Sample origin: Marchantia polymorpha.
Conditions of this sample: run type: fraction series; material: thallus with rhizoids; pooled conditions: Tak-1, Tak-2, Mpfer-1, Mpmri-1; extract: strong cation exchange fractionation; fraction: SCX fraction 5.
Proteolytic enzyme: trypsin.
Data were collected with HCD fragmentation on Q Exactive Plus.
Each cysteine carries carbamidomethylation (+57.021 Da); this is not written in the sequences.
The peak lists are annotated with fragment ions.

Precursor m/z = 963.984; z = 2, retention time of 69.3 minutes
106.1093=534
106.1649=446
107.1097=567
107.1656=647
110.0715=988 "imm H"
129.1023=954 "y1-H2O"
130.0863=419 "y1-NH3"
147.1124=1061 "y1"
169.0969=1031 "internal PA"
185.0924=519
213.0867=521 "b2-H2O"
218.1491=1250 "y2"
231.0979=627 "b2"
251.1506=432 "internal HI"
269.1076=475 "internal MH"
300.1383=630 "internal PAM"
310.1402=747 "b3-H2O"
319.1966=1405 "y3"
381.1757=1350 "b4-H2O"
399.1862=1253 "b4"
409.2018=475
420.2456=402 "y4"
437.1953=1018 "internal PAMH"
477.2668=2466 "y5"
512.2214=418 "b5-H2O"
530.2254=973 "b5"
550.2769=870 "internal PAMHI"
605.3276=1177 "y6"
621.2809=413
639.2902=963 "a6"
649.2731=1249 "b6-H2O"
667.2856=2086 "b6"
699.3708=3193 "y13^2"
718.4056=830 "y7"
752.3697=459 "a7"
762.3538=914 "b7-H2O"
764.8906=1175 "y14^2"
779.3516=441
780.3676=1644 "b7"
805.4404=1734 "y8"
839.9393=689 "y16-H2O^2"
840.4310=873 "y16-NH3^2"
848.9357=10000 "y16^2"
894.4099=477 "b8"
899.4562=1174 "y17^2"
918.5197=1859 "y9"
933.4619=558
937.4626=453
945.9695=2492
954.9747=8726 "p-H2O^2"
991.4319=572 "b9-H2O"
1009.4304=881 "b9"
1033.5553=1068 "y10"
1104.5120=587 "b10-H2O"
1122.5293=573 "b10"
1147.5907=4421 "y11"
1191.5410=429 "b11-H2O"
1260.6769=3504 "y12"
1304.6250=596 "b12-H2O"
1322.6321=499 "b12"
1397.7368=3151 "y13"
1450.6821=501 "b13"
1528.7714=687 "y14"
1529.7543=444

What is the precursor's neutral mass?
1925.953 Da, i.e. (m/z − 1.00728) × 2.

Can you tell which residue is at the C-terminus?
The residue is lysine (K).

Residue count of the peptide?
Residues: 18.

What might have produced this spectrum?
ETPAMHINDLSLQGTTAK
Estimated probability: 0.99

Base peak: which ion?
The ion at m/z 848.9357 is y16^2, corresponding to the last 16 residues (PAMHINDLSLQGTTAK), charge 2+.

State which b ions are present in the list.
b2, b4, b5, b6, b7, b8, b9, b10, b12 and b13.

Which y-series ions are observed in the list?
y1, y2, y3, y4, y5, y6, y7, y8, y9, y10, y11, y12, y13, y14, y16 and y17.

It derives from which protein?
Ribonuclease (AXG93_1027s1120, A0A176W327), residues 564 to 581.